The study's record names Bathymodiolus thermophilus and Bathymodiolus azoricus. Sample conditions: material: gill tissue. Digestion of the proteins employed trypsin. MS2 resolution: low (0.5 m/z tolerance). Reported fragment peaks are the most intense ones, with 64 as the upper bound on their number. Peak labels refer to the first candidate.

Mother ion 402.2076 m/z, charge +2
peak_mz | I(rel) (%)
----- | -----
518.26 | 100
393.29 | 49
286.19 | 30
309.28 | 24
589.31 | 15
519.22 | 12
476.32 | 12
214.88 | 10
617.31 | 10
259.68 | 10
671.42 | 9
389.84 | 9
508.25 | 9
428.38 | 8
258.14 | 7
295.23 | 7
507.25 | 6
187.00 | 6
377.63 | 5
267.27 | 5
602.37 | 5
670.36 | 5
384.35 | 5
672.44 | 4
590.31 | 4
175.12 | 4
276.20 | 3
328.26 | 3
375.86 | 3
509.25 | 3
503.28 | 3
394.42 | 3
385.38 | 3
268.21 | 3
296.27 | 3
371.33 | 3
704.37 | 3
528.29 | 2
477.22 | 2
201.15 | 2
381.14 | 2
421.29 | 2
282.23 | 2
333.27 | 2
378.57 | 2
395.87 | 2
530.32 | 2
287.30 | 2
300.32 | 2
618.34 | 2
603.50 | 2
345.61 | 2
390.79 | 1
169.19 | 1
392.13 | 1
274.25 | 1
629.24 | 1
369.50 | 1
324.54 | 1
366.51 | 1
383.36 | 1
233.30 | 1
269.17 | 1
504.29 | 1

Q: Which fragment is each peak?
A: y1 at 175.12, y3 at 421.29, y4 at 518.26, y4^2+ at 259.68, y5 at 617.31, y5^2+ at 309.28, b2 at 187.00, b3 at 286.19, a3 at 258.14, precursor-18^2+ at 393.29, y4 M+1 at 519.22, y5 M+1 at 618.34

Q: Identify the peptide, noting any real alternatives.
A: {"ADVPM[Oxidation]VR": "almost certain"}

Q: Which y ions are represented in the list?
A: y1, y3, y4 and y5.